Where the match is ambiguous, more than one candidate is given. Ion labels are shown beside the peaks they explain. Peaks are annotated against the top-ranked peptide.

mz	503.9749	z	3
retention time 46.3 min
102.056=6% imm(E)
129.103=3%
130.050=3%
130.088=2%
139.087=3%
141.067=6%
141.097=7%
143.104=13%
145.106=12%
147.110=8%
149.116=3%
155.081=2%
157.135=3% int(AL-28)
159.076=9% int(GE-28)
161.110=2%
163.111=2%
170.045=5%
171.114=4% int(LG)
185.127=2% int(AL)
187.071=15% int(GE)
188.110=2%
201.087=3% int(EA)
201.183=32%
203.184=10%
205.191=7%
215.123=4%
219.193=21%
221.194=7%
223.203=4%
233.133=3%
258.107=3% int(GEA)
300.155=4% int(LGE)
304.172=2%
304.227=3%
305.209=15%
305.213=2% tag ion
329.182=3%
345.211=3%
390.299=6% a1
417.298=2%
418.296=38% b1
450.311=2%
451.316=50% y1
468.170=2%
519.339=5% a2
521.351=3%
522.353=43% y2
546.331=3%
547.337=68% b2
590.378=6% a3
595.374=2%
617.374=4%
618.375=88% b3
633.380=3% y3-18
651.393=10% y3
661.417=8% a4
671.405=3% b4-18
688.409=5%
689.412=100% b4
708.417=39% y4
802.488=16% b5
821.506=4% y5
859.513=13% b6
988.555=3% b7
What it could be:
1) [+304.2054]-LEAALGEAK[+304.2054]	high, 99%
Modifications: an iTRAQ 8-plex tag on the N-terminus and an iTRAQ 8-plex tag on K9; Formula: C53[13C]14H116N16[15N]2O20; Theoretical neutral mass: 1508.9024 Da; Precursor mass error: +0.3 ppm; Matched intensity: 72%; Protein: Prelamin-A/C (LMNA, P02545); Residues: 172-180; Taxon: Homo sapiens; Neutral mass: 1508.903 Da

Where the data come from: Species sampled: Homo sapiens. The sample: strain: Calu-3; material: cells. Digestion: trypsin. Instrument | TripleTOF 5600.